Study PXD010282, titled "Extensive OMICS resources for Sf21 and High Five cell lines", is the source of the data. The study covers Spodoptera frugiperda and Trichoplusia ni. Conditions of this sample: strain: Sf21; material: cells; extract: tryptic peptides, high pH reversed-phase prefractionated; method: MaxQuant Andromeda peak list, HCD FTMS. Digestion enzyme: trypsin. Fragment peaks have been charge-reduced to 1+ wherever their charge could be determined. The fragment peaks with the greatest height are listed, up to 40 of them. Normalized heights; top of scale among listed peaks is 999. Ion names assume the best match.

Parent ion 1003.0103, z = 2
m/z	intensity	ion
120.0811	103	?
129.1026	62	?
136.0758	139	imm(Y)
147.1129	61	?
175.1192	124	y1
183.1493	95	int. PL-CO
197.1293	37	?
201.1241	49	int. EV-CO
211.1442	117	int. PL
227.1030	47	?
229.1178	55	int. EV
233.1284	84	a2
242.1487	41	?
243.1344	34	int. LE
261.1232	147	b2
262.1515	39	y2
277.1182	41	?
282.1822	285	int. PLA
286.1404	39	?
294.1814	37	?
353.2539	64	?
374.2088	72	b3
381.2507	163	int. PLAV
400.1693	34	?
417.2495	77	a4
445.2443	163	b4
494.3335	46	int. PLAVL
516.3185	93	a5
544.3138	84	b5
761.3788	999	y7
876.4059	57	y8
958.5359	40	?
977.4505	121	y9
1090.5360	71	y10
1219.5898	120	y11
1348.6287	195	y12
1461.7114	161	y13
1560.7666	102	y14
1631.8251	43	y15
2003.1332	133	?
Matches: {"YPLAVLEELTDPSSEVSR": 0.99}
Mods: none; Bonds covered: 12 of 17; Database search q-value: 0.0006; Measured neutral mass: 2004.006 Da